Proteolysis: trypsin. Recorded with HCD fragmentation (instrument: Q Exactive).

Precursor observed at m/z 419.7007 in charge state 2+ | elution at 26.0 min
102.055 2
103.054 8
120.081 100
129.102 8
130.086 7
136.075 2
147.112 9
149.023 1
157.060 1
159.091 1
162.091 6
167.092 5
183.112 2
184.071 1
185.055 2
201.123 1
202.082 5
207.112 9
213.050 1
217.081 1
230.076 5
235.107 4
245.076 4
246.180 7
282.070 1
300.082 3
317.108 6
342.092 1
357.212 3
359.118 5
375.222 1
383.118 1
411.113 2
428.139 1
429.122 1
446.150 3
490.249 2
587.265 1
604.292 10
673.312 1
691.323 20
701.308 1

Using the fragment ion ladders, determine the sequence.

Neutral mass 837.387 Da (precursor m/z 419.7007, 2+).

With water plus a proton (19.018) as the starting point, the y ladder from the C-terminus reads:
y1 147.112: +128.094 = K
y2 246.180: +99.068 = V
y3 375.222: +129.042 = E
y4 490.249: +115.027 = D
y5 604.292: +114.043 = N
y6 691.323: +87.031 = S
Remaining mass between the last y ion and MH+: 147.07 = F

FSNDEVK is the matched peptide, and its calculated mass is 837.387 Da.

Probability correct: 0.99
Identified fragments:
m/z 120.081: immonium F
m/z 691.323: y(6)
m/z 604.292: y(5)
m/z 207.112: a(2)
m/z 147.112: y(1)
m/z 129.102: y(1)-18
m/z 246.180: y(2)
m/z 130.086: y(1)-17
m/z 317.108: int SND
m/z 202.082: int SN
m/z 359.118: int NDE
m/z 230.076: int ND
m/z 245.076: int DE
m/z 235.107: b(2)
m/z 446.150: int SNDE
m/z 357.212: y(3)-18
m/z 490.249: y(4)
m/z 102.055: immonium E
m/z 184.071: int SN-18
m/z 587.265: y(5)-17
m/z 217.081: int DE-28
m/z 375.222: y(3)
m/z 673.312: y(6)-18